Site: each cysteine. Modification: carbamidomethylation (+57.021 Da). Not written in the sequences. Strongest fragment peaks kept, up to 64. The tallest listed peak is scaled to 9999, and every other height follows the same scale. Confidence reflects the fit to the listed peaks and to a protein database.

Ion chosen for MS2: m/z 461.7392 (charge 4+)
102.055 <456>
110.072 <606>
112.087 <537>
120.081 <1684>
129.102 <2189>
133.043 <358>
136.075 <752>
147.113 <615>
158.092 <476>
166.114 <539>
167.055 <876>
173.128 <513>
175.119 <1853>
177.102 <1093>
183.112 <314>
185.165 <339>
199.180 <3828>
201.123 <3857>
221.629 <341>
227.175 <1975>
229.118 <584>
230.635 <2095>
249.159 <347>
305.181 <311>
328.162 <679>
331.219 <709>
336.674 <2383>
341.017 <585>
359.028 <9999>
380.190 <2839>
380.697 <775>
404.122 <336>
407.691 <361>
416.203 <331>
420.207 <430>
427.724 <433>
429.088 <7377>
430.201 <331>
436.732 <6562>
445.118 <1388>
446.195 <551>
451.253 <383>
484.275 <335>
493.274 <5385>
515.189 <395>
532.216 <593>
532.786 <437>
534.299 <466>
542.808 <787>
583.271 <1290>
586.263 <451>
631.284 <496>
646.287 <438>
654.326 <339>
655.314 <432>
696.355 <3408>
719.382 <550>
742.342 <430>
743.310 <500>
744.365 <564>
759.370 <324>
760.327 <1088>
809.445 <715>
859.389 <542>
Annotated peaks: 102.055 -> imm E, 112.087 -> imm R-17, 133.043 -> imm C(cam), 158.092 -> y1-17, 166.114 -> y2^2, 175.119 -> y1, 199.180 -> int LL-28, 201.123 -> a2, 221.629 -> y3-18^2, 227.175 -> int LL, 229.118 -> b2, 230.635 -> y3^2, 328.162 -> y5-17^2, 331.219 -> y2, 336.674 -> y5^2, 380.190 -> y6^2, 404.122 -> int CEN, 427.724 -> y7-18^2, 430.201 -> b7^2, 436.732 -> y7^2, 493.274 -> y8^2, 532.216 -> int KCEN, 534.299 -> y9-17^2, 542.808 -> y9^2, 646.287 -> b5, 654.326 -> y5-18, 655.314 -> y5-17, 742.342 -> y6-17, 744.365 -> y12^2, 759.370 -> y6, 760.327 -> b6, 859.389 -> b7
Leading candidate: DLKCENVLLSPDERR
Est. probability: 99%
Monoisotopic mass: 1842.9258 Da
Error: +1.0 ppm
Cleavages seen: 11 of 14
Taxon: Homo sapiens
Stretches of unproven order: D1-L2, C4-E5, P11-D12

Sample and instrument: Taxon: Homo sapiens. Conditions of this sample: material: ejaculated spermatozoa. Protein cleavage by trypsin. These are HCD spectra.